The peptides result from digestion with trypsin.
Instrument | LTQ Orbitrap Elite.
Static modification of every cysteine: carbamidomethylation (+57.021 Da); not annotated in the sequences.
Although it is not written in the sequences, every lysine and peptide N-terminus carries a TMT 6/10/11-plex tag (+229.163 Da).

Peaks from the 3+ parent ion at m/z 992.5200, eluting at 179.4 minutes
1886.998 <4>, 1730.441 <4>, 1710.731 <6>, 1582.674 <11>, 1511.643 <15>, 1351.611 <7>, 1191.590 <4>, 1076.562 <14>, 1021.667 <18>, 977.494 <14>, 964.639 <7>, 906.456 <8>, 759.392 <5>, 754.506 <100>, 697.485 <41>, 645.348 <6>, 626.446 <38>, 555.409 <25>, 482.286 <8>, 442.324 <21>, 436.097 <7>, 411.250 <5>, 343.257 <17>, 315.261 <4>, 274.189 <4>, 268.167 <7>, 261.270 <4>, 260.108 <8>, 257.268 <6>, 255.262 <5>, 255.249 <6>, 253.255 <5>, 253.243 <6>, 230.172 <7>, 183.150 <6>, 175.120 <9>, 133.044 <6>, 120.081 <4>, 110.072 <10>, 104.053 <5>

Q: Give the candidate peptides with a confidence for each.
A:
1. LVLAAGPLGIMQACCDVAFNYAHVR - 0.99

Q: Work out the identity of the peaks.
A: b6 754.506 | b5 697.485 | b4 626.446 | b3 555.409 | b2 442.324 | b9 1021.667 | b1 343.257 | y12 1511.643 | y8 977.494 | y9 1076.562 | y13 1582.674 | Imm-H 110.072 | y1 175.120 | y4 482.286 | internal MQ 260.108 | y7 906.456 | internal GPL 268.167 | y11 1351.611 | whole tag 230.172 | b8 964.639 | internal CCD 436.097 | Imm-C(cam) 133.044 | y14 1710.731 | y5 645.348 | Imm-M 104.053 | y3 411.250 | y6 759.392 | a1 315.261 | y2 274.189 | y10 1191.590 | Imm-F 120.081

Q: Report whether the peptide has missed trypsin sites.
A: No.

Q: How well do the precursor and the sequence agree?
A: +6.7 ppm, based on a calculated m/z of 992.5134.

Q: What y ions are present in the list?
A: y1, y2, y3, y4, y5, y6, y7, y8, y9, y10, y11, y12, y13 and y14.

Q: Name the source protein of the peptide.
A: Isovaleryl-CoA dehydrogenase, mitochondrial (MGAL_10B069098, A0A8B6BRE1), residues 285 to 309.